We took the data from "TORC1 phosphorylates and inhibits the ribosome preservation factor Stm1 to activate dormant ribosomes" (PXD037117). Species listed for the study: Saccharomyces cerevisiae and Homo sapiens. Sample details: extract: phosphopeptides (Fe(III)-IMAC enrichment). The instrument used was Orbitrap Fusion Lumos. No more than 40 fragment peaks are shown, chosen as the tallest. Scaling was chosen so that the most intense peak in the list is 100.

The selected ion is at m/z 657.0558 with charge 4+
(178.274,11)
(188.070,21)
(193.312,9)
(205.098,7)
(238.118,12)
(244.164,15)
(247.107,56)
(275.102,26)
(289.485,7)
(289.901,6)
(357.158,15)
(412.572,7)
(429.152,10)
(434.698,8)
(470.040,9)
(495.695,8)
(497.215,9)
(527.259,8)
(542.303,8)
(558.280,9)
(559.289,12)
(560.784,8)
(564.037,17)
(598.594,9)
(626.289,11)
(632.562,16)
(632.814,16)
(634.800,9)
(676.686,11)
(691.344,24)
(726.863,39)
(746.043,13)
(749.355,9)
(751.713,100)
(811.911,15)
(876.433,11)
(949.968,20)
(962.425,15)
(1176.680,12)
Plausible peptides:
1) (+42.01)-S(+79.97)YPEKFEGIAIQSHEDWKNPK (confident, 98%)
Mods: acetylation on the N-terminus and phosphorylation on S1; Calculated monoisotopic mass: 2624.1948 Da; Bonds covered: 9 of 20; Residues whose order the peaks leave open: S1-Y2, P3-K5, G8-I9, Q12-S13, H14-N19, P20-K21
Interpreted peaks:
y2: 244.164
b2-98: 275.102
b6-17^2+: 429.152
y8^2+: 527.259
y19^4+: 564.037
y10-17^2+: 626.289
parent-98^4+: 632.562
parent-98^4+ iso1: 632.814
y10^2+: 634.800
y11^2+: 691.344
y12^2+: 726.863
y19^3+: 751.713
y14^2+: 811.911
y15^2+: 876.433
y16^2+: 949.968
b8-98: 962.425